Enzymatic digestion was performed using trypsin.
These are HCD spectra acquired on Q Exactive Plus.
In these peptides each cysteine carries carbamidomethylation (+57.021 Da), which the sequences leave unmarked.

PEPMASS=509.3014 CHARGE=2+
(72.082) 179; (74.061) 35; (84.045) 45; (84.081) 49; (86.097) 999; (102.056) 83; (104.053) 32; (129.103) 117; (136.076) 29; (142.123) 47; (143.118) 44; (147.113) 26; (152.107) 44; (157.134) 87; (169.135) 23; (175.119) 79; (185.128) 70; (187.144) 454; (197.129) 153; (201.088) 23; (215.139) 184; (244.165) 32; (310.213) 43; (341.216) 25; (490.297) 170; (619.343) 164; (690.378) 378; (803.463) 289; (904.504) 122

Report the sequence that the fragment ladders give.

The precursor appears at m/z 509.3014 with charge 2+; its neutral mass is 1016.588 Da.

y ions: C-terminus first, starting mass water plus a proton (19.018):
y1 175.119: +156.101 = R
y? 490.297: +315.178 = a gap (residues unknown)
y? 619.343: +129.046 = E
y? 690.378: +71.035 = A
y? 803.463: +113.085 = L/I
y? 904.504: +101.041 = T
Last y ion to MH+: 113.09 = L/I

Putting the steps together: LTLAE{315.178}R. This is not a full sequence. L is written for L/I.

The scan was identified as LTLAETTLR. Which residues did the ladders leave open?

TTL weighs 315.179, for the gap of 315.178.
Calculated mass 1016.587 Da; observed 1016.588 Da.

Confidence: 99%
Fragment ions: y(1) +R (175.119), y(4) +TTL (490.297), y(5) +E (619.343), y(6) +A (690.378), y(7) +L (803.463), y(8) +T (904.504), b(2) +LT (215.139), b(2)-H2O (197.129), b(3)-H2O (310.213), a(2) (187.144), int LA-CO (157.134), int LA (185.128), int AE (201.088), Imm-T (74.061), Imm-E-H2O (84.045), Imm-L/I (86.097), Imm-E (102.056)